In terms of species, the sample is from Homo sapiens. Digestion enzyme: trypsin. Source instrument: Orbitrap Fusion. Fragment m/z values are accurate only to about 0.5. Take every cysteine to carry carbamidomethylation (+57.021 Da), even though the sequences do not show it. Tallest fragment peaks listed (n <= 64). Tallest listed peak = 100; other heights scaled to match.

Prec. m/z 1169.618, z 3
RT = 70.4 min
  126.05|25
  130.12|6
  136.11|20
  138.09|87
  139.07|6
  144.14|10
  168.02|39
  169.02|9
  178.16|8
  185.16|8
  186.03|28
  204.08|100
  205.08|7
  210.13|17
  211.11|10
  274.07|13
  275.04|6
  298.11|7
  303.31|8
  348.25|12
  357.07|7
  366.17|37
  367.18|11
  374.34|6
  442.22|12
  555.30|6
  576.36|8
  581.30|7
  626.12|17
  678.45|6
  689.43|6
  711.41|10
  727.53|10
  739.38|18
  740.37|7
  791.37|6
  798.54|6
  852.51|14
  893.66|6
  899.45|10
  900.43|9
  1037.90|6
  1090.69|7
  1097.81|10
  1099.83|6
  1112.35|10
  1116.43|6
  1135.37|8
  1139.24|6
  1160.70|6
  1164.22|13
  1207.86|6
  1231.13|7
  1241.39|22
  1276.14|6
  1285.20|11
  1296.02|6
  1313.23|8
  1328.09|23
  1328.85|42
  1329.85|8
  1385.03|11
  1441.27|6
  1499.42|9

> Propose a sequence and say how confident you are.
ALYYDLISSPDIHGTYKELLDTVTAPQKNLK
Est. probability: 0.99

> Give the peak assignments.
* 374.34 = y3 +NLK
* 727.53 = y6 +PQK
* 798.54 = y7 +A
* 899.45 = y8 +T
* 1099.83 = y10 +TV
* 1135.37 = y20 2+
* 1241.39 = y22 2+ +PD
* 1328.09 = y24 2+ +SS
* 1385.03 = y25 2+ +I
* 1441.27 = y26 2+ +L
* 185.16 = b2 +AL
* 348.25 = b3 +Y
* 739.38 = b6 +YDL
* 852.51 = b7 +I
* 1090.69 = b19 2+
* 130.12 = y1-NH3
* 711.41 = a6
* 136.11 = Imm-Y
* 740.37 = b6 isotope